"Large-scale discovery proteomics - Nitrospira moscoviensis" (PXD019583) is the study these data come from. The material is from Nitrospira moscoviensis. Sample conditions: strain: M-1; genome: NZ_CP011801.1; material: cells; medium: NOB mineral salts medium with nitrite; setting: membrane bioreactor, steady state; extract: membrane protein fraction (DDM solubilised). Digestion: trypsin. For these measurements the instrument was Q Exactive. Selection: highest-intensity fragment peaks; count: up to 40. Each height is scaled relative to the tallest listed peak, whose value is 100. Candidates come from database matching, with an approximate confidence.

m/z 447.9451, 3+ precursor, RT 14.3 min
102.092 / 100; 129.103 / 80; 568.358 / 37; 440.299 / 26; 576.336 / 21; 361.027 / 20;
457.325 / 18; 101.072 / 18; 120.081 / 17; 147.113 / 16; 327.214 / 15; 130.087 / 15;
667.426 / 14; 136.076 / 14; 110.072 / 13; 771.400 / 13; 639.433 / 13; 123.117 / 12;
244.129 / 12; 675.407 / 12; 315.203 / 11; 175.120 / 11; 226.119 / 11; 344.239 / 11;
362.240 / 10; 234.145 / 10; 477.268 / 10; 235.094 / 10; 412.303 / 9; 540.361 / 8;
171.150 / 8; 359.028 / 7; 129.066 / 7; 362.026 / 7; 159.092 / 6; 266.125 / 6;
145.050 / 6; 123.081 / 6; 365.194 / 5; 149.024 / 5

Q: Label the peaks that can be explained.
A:
y1+: 147.113
y2+: 234.145
y3+: 362.240
y4+: 477.268
y5+: 576.336
y6+: 675.407
b3+: 327.214
b4+: 440.299
b5+: 568.358
b6+: 667.426
y1-H2O+: 129.103
y1-NH3+: 130.087
a4+: 412.303
a5+: 540.361
a6+: 639.433
imm(Q): 101.072

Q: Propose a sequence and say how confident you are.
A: RLGLQVVVDKSK
Probability: 99%
Also possible: none found

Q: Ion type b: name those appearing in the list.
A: b3, b4, b5 and b6.

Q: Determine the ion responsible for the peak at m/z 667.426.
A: mz=667.426; ion=b6+; description=the first 6 residues (RLGLQV), charge 1+